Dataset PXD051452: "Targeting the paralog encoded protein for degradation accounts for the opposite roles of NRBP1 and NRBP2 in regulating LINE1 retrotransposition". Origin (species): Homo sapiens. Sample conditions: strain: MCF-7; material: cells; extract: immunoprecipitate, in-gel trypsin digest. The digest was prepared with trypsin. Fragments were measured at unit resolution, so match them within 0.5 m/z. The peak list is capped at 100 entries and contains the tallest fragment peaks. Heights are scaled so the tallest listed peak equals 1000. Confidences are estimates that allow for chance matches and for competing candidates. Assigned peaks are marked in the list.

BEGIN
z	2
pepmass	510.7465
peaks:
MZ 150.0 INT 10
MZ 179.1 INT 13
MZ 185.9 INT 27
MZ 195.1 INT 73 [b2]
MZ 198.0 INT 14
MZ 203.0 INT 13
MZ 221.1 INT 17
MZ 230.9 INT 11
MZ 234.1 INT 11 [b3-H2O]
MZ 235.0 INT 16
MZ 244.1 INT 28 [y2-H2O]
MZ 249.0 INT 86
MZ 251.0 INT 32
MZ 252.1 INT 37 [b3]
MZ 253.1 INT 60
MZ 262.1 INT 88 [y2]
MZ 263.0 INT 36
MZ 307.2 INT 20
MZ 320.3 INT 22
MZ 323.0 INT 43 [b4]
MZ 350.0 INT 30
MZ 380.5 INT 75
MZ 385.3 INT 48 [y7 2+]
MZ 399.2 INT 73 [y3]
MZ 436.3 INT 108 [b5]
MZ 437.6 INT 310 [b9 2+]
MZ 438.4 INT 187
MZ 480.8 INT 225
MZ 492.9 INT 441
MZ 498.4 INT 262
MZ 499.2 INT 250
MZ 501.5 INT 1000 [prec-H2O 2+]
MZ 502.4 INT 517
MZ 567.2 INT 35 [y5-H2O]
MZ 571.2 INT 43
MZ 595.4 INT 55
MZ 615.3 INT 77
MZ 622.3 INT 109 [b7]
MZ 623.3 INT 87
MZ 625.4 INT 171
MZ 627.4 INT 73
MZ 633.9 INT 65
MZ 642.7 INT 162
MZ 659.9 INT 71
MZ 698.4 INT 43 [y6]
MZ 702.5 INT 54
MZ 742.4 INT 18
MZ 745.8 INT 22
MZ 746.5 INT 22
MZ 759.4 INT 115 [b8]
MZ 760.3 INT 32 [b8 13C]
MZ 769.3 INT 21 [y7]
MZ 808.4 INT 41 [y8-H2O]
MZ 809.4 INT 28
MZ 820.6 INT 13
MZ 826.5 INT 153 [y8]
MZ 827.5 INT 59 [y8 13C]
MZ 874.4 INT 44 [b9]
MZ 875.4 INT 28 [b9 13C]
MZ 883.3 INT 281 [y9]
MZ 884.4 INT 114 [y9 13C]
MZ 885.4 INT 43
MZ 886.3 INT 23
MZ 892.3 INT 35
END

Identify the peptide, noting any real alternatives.
HGGALGEHDK [0.99]